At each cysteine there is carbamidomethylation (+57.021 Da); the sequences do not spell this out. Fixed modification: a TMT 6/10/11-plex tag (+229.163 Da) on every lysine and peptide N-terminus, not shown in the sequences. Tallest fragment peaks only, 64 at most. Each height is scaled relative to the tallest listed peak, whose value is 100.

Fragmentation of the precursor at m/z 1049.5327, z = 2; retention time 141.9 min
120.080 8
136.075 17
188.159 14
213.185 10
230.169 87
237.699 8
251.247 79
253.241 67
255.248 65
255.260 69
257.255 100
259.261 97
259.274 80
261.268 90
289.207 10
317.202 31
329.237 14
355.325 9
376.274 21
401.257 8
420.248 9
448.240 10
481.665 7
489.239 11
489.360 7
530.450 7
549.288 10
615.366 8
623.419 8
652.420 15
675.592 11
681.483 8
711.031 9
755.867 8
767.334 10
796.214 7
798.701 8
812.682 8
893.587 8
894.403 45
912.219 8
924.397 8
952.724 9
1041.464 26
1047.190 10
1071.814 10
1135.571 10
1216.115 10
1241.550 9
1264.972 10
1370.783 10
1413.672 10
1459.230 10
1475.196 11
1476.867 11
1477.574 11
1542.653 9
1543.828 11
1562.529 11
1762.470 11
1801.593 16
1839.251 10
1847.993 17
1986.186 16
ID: SMTTEDFYQNYLK 99%
Modifications: only the fixed ones | Molecular formula: C89[13C]8H146N18[15N]2O29S | Intensity explained: 22% | Bond coverage: 8 of 12 | Source protein: Receptor ligand binding region domain-containing protein (MGAL_10B066562, A0A8B6ECP3) | Position in protein: 335-347 | Taxon: Mytilus galloprovincialis | Precursor neutral mass: 2097.051 Da
Fragment matches: y1 (376.274), y2 (489.360), y3 (652.420), b1 (317.202), b2 (448.240), b3 (549.288), b6 (894.403), b7 (1041.464), a1 (289.207), a2 (420.248), imm. F (120.080), imm. Y (136.075), tag ion (230.169)

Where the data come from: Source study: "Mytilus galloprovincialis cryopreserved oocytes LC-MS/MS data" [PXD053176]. organism=Mytilus galloprovincialis. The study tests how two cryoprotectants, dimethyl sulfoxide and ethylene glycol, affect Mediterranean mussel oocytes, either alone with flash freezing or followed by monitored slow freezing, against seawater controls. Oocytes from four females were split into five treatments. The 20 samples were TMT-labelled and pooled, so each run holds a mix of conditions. Sample details: material: oocytes; multiplexed conditions: seawater control, DMSO 1.5 M, ethylene glycol 1.5 M, each cryoprotectant with flash freezing or monitored slow freezing; fraction: 5. The proteins had been digested by trypsin. Spectra from LTQ Orbitrap Elite.